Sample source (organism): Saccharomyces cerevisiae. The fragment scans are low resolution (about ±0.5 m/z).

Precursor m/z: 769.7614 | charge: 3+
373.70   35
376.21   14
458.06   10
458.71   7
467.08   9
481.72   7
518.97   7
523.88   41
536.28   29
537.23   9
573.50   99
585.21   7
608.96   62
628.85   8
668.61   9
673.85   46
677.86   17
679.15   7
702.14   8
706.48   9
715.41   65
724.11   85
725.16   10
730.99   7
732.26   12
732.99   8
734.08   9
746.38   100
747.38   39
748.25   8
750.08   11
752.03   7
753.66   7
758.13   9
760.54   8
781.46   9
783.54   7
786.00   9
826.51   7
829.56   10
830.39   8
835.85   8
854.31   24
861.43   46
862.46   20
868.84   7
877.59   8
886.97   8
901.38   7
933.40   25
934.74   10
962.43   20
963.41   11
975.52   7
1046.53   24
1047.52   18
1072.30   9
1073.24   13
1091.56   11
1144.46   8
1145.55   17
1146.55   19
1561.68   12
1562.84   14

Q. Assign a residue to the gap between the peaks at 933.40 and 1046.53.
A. Delta = 113.13; match: leucine or isoleucine (L/I) (residue mass 113.08).

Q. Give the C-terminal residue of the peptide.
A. Lysine (K).

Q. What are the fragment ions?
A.
- 376.21: y1 +K(tmt)
- 536.28: y2 +C(cam)
- 746.38: y4 +PI
- 373.70: y4(2+)
- 861.43: y5 +D
- 962.43: y6 +T
- 481.72: y6(2+)
- 1091.56: y7 +E
- 975.52: y15(2+)
- 585.21: b3 +(tmt)-EII
- 933.40: b6 +NSF
- 1046.53: b7 +I
- 523.88: b7(2+)
- 573.50: b8(2+) +V
- 608.96: b9(2+) +A
- 673.85: b10(2+) +E
- 724.11: b11(2+) +T
- 1561.68: b12 +D
- 781.46: b12(2+)
- 886.97: b14(2+) +PI
- 1144.46: y8-H2O
- 877.59: b14-H2O(2+)
- 1145.55: b8 or y8-NH3
- 537.23: y2 isotope
- 747.38: y4 isotope
- 862.46: y5 isotope
- 963.41: y6 isotope
- 1047.52: b7 isotope
- 1562.84: b12 isotope

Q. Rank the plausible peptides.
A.
#1 (tmt)-EIINSFIVAETDPIC(cam)K(tmt) [99%]

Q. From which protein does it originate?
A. Coatomer subunit beta (SEC26, P41810), residues 177 to 192.

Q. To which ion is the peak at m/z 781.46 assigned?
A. You are looking at b12(2+) at m/z 781.46, which corresponds to the first 12 residues (EIINSFIVAETD), charge 2+.